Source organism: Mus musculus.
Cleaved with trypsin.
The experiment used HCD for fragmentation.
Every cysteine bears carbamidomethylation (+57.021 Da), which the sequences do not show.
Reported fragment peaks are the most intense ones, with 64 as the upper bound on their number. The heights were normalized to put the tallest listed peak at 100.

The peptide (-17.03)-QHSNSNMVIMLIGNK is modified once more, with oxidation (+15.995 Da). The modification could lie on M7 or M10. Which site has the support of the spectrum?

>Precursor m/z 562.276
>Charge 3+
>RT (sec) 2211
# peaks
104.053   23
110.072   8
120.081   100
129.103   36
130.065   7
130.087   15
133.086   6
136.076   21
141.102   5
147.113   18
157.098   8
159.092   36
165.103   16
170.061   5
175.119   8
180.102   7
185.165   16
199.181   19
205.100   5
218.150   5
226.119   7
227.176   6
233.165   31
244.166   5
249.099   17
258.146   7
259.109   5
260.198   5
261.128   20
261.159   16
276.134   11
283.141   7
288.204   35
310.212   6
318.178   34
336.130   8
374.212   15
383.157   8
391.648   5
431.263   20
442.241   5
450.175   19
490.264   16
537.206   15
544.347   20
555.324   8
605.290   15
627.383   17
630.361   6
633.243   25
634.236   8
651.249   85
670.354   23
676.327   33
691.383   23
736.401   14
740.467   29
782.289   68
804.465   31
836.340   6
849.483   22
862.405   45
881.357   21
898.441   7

For y6 at 691.383, b7 at 782.289 and y7 at 804.465, M10 gives a match and placement on M7 gives none. Result: site M10, (-17.03)-QHSNSNMVIM(+15.99)LIGNK.

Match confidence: 99%
Peak identities: 104.053 (Imm-M), 110.072 (Imm-H), 129.103 (y1-H2O), 130.087 (y1-NH3), 147.113 (y1), 249.099 (b2), 261.159 (y2), 318.178 (y3), 336.130 (b3), 374.212 (internal-IM(+15.99)L), 391.648 (b7 2+), 431.263 (y4), 450.175 (b4), 537.206 (b5), 544.347 (y5), 627.383 (y6-CH4SO), 633.243 (b6-H2O), 651.249 (b6), 691.383 (y6), 740.467 (y7-CH4SO), 782.289 (b7), 804.465 (y7), 881.357 (b8)